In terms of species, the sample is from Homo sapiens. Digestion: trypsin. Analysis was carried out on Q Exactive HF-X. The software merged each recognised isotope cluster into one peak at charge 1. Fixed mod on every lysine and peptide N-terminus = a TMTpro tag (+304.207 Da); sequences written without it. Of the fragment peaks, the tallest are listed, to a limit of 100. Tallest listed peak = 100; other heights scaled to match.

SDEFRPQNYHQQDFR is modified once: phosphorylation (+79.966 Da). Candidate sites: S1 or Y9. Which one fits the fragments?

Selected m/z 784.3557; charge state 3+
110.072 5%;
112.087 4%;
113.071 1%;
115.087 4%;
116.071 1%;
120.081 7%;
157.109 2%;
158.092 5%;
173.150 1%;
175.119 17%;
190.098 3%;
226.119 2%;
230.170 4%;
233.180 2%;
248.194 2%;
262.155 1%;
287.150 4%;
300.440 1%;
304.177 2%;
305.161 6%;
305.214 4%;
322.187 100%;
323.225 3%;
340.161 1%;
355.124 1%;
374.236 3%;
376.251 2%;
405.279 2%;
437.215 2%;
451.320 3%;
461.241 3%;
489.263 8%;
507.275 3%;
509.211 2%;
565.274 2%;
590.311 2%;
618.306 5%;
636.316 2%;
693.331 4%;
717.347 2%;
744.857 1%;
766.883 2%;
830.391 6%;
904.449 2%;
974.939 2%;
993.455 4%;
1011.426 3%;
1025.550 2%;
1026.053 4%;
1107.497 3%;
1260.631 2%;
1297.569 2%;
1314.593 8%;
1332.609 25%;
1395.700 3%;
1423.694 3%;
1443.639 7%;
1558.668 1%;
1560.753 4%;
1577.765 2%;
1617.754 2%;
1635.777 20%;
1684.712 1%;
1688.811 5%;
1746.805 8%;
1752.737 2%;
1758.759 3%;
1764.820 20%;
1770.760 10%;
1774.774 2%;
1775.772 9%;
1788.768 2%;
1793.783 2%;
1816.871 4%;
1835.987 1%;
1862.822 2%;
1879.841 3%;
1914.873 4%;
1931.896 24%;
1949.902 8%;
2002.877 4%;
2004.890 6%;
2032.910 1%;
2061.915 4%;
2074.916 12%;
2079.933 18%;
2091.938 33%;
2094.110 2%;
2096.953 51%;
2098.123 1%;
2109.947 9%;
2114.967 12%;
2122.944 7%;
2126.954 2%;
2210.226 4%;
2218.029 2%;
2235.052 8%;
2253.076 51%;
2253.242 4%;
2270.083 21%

Putting the modification on S1 matches y10 at 1332.609, y12 at 1635.777 and y13 at 1764.820; putting it on Y9 does not. The modification lies on S1, hence S[Phospho]DEFRPQNYHQQDFR.

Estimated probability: 0.99
Peak annotations: imm. H 110.07, imm. R-NH3 112.09, imm. F 120.08, y1-H2O 157.11, y1-NH3 158.09, y1 175.12, int. PQ 226.12, y2-H2O 304.18, y2-NH3 305.16, whole tag 305.21, y2 322.19, int. PQN 340.16, y3 437.22, b5-H3PO4++ 461.24, b2-H3PO4 489.26, int. HQQD 509.21, y4 565.27, b3-H3PO4 618.31, y5 693.33, y11++ 744.86, y6 830.39, y7 993.46, y8 1107.50, b8-H3PO4 1260.63, y10-H2O 1314.59, y10 1332.61, b9-H3PO4 1423.69, b10-H3PO4 1560.75, y12-H2O 1617.75, y12 1635.78, b11-H3PO4 1688.81, y13-H2O 1746.81, y13 1764.82, b12-H3PO4 1816.87, y14-NH3 1862.82, y14 1879.84, b13-H3PO4 1931.90